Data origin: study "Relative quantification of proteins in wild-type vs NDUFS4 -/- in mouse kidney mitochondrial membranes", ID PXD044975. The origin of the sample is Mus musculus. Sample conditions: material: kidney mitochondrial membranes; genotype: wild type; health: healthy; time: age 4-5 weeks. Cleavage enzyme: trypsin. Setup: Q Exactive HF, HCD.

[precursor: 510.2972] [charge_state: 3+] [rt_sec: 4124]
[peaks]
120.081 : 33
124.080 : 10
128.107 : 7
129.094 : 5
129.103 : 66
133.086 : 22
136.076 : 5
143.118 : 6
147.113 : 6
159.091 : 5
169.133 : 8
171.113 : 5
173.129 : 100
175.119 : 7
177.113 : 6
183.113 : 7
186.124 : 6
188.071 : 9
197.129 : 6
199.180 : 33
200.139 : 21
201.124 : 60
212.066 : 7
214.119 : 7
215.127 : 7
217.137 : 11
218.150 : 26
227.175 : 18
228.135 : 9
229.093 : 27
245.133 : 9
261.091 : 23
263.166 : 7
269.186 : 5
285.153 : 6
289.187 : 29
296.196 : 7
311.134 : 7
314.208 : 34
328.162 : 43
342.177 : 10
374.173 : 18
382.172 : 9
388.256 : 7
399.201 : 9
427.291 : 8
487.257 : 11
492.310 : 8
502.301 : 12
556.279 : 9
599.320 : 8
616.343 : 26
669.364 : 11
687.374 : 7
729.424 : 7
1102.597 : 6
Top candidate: TVLIMELINNVAKA
Assignment confidence: 0.99
Mods: none
Error: +0.2 ppm
Share of listed intensity explained: 70%
Cleavages seen: 10 of 13
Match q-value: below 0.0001
From protein: ATP synthase F(1) complex catalytic subunit beta, mitochondrial (Atp5f1b, P56480)
Residues: 213-226
Organism: Mus musculus
Neutral mass: 1527.870 Da
Peptide ends: one end was not made by the enzyme
Annotated peaks: {"173.129": "a2+", "201.124": "b2+", "328.162": "NNV internal", "314.208": "b3+", "199.180": "LI-CO internal", "289.187": "y3+", "229.093": "NN internal", "218.150": "y2+", "616.343": "y6+", "261.091": "ME internal", "200.139": "y2-H2O+", "374.173": "IME internal", "227.175": "LI internal", "502.301": "y5+", "669.364": "b6-H2O+", "487.257": "LIME internal", "217.137": "IM-CO internal", "342.177": "INN internal", "228.135": "IN internal", "245.133": "IM internal", "399.201": "NNVA internal", "427.291": "b4+", "599.320": "y6-NH3+", "687.374": "b6+", "214.119": "NV internal", "388.256": "y4+", "296.196": "b3-H2O+", "183.113": "b2-H2O+", "729.424": "y7+", "186.124": "NV-CO internal", "1102.597": "y10+", "143.118": "VA-CO internal", "171.113": "VA internal"}